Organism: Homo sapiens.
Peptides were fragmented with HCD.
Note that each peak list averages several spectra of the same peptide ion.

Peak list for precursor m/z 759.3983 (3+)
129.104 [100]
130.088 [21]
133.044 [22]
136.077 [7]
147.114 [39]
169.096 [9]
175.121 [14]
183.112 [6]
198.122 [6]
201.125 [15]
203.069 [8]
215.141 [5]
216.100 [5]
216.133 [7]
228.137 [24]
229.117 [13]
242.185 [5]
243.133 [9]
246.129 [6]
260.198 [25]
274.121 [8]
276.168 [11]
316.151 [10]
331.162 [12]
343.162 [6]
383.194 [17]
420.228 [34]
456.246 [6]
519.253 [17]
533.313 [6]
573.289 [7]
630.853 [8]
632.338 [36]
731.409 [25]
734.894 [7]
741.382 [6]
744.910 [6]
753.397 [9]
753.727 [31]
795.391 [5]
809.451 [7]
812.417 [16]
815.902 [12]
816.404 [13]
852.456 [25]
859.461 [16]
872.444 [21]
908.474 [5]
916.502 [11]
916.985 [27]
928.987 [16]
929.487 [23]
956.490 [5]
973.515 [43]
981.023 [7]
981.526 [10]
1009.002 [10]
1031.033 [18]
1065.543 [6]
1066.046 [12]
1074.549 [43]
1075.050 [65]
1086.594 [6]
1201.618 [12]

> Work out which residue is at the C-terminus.
It is lysine (K).

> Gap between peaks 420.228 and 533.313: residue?
A residue mass of 113.084, that of leucine or isoleucine (L/I), matches the observed gap of 113.085.

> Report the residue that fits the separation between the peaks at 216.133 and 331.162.
A difference of 115.029 is observed; it matches aspartate (D), residue mass 115.027.

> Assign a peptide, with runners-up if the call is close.
KSDLESQVESLREELIC[Carbamidomethyl]LK
Certainty: 99%
Runners-up: none

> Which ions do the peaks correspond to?
147.114,y1+
260.198,y2+
420.228,y3+
533.313,y4+
630.853,y10++
744.910,y12++
852.456,y14++
916.985,y15++
973.515,y16++
1031.033,y17++
1074.549,y18++
216.133,b2+
331.162,b3+
573.289,b5+
815.902,b14++
872.444,b15++
928.987,b16++
1009.002,b17++
1065.543,b18++
129.104,y1-H2O+
130.088,y1-NH3+
242.185,y2-H2O+
1066.046,y18-NH3++
198.122,b2-H2O+
753.397,precursor-H2O+++
753.727,precursor-NH3+++
183.112,int(SL-H2O)
201.125,int(SL)
203.069,int(SD)
215.141,int(LE-CO)
216.100,int(SQ)
228.137,int(QV)
229.117,int(DL)
243.133,int(LE)
246.129,int(IC[Carbamidomethyl]-CO)
274.121,int(IC[Carbamidomethyl])
316.151,int(SDL)
133.044,imm(C(cam))
816.404,b14++ isotope
929.487,b16++ isotope
1075.050,y18++ isotope

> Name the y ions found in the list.
y1, y2, y3, y4, y10, y12, y14, y15, y16, y17 and y18.

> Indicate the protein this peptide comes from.
Keratin, type I cuticular Ha4 (KRT34, O76011), residues 173 to 191.